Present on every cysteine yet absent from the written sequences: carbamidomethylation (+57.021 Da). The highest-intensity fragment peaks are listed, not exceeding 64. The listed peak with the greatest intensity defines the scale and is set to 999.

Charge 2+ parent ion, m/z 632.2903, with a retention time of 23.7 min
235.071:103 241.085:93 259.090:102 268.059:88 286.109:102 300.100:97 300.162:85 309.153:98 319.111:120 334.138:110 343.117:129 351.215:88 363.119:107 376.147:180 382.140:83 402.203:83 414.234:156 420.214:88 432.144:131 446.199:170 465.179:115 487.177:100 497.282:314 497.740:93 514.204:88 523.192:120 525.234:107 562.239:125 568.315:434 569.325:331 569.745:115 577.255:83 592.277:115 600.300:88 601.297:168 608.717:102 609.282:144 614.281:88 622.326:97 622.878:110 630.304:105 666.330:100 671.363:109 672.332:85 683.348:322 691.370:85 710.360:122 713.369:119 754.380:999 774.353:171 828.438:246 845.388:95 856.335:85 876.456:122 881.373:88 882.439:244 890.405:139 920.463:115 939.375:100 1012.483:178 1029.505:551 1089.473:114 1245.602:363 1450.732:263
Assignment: SM(ox)FQADAPQPR
How sure: 99%
Modified residues: oxidation on M2
Formula: C53H82N16O18S
Calculated mass: 1262.5714 Da
Precursor error: -4.2 ppm
Matched intensity: 36%
Residues whose order the peaks leave open: S1-M2, P8-P10
Fragment matches:
* 754.380 = y7
* 1029.505 = y9
* 568.315 = y5
* 683.348 = y6
* 497.282 = y4
* 882.439 = y8
* 1012.483 = y9-NH3
* 446.199 = b4-CH4SO
* 1089.473 = b10
* 235.071 = b2
* 666.330 = y6-NH3
* 382.140 = b3

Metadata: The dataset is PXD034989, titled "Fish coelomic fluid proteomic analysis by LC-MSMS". The protease here was trypsin. Source instrument: timsTOF Pro.